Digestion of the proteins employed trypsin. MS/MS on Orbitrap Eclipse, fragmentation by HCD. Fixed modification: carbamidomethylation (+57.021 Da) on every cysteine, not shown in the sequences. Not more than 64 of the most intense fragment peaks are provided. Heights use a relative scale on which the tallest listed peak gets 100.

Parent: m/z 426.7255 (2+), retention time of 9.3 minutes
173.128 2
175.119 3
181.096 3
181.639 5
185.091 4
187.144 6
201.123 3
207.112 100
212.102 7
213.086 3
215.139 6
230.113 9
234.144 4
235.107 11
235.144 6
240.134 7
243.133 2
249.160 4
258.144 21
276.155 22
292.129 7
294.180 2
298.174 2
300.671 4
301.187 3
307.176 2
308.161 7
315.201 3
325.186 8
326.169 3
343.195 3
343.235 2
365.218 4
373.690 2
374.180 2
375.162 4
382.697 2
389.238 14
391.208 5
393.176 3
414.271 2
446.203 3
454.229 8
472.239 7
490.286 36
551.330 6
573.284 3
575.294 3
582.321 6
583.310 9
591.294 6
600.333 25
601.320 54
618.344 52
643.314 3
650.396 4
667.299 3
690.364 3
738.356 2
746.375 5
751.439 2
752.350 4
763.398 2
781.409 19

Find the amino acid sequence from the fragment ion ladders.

Precursor neutral mass is 851.436 Da (m/z 426.7255, charge state 2+).

y ions in order from the C-terminus, measured from water plus a proton (19.018):
y2 276.155: +257.137 = a gap that may be E + K, or R + T (this step gives no order)
y3 389.238: +113.083 = L/I
y4 490.286: +101.048 = T
y5 618.344: +128.058 = Q
y6 781.409: +163.065 = Y
Step from the final y ion to the whole peptide (MH+): 71.03 = A

What the steps support is AYQTL[gap 257.137]; they leave the rest open. L is written for L/I.

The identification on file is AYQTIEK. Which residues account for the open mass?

257.137 Da is EK, whose residues add up to 257.138.
Peptide mass: 851.439 Da (calculated).

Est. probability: 99%
Fragment ions: 276.16 is y2 | 389.24 is y3 | 490.29 is y4 | 618.34 is y5 | 781.41 is y6 | 391.21 is y6++ | 235.11 is b2 | 258.14 is y2-H2O | 600.33 is y5-H2O | 601.32 is y5-NH3 | 300.67 is y5-H2O++ | 763.40 is y6-H2O | 382.70 is y6-NH3++ | 446.20 is b4-H2O | 207.11 is a2 | 187.14 is internal TI-CO | 212.10 is internal QT-H2O | 215.14 is internal TI | 230.11 is internal QT | 243.13 is internal IE | 292.13 is internal YQ | 325.19 is internal QTI-H2O | 343.20 is internal QTI | 393.18 is internal YQT | 472.24 is internal QTIE